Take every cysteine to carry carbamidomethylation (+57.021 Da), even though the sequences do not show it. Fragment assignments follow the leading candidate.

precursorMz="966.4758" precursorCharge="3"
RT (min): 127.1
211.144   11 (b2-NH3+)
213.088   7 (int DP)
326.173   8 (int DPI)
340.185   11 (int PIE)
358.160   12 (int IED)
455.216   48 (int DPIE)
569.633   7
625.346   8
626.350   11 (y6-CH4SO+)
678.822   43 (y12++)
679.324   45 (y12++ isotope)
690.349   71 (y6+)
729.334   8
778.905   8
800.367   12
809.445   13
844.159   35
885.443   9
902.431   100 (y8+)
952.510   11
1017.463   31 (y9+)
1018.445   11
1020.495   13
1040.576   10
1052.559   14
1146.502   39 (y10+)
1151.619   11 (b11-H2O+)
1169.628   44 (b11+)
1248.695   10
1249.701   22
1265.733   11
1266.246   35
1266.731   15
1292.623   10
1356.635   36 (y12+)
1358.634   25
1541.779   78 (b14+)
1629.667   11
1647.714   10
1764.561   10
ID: VKVWGNVGTVEWADPIEDPDPEVM[+15.9949]AK [0.90]
Formula: C130H197N31O42S | Monoisotopic mass: 2896.3953 Da | Explained intensity: 66% | Backbone bonds with an ion: 6 of 25 | Protein match: Heterogeneous nuclear ribonucleoprotein Q (SYNCRIP, O60506) | Residues: 311-336 | Protein's organism: Homo sapiens | Precursor neutral mass: 2896.406 Da

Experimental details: The sample was prepared from Homo sapiens. Proteins were digested with trypsin. How were the ions fragmented? By HCD.